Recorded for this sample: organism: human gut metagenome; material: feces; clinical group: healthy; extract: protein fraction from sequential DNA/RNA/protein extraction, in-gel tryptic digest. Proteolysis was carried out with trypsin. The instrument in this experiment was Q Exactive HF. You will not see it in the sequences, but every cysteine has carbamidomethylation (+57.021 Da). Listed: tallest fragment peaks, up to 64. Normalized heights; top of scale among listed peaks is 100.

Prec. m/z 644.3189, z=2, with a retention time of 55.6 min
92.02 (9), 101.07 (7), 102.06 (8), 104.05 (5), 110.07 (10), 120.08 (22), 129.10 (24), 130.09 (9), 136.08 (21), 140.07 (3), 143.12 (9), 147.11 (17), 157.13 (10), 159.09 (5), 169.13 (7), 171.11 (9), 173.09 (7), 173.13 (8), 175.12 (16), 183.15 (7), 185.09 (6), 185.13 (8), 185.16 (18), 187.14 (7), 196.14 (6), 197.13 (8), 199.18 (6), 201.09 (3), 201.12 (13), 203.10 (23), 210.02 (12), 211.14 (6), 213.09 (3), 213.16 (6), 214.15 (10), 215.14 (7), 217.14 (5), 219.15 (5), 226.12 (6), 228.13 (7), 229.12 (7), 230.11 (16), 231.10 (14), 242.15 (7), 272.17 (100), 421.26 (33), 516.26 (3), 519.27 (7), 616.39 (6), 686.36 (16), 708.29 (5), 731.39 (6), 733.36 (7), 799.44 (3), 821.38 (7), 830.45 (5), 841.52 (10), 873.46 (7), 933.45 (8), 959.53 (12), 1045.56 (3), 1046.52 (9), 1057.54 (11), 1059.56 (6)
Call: TESGNIWLDPR (very strong)
Formula: C56H86N16O19
Calculated mass: 1286.6255 Da
Precursor mass error: -1.8 ppm
Bond coverage: 5 of 10
Measured neutral mass: 1286.623 Da
Residues whose order the peaks leave open: T1-E2, S3-N5, W7-D9
Marked peaks:
92.02 9 unassigned
101.07 7 unassigned
102.06 8 E immonium
104.05 5 unassigned
110.07 10 unassigned
120.08 22 unassigned
129.10 24 unassigned
130.09 9 unassigned
136.08 21 unassigned
140.07 3 unassigned
143.12 9 unassigned
147.11 17 unassigned
157.13 10 unassigned
159.09 5 W immonium
169.13 7 unassigned
171.11 9 unassigned
173.09 7 unassigned
173.13 8 unassigned
175.12 16 y1
183.15 7 unassigned
185.09 6 unassigned
185.13 8 unassigned
185.16 18 unassigned
187.14 7 unassigned
196.14 6 unassigned
197.13 8 unassigned
199.18 6 unassigned
201.09 3 unassigned
201.12 13 unassigned
203.10 23 a2
210.02 12 unassigned
211.14 6 unassigned
213.09 3 b2-H2O
213.16 6 unassigned
214.15 10 unassigned
215.14 7 unassigned
217.14 5 unassigned
219.15 5 unassigned
226.12 6 unassigned
228.13 7 unassigned
229.12 7 unassigned
230.11 16 unassigned
231.10 14 b2
242.15 7 unassigned
272.17 100 y2
421.26 33 unassigned
516.26 3 unassigned
519.27 7 unassigned
616.39 6 unassigned
686.36 16 y5
708.29 5 unassigned
731.39 6 unassigned
733.36 7 unassigned
799.44 3 y6
821.38 7 unassigned
830.45 5 unassigned
841.52 10 unassigned
873.46 7 unassigned
933.45 8 unassigned
959.53 12 unassigned
1045.56 3 unassigned
1046.52 9 unassigned
1057.54 11 y9
1059.56 6 unassigned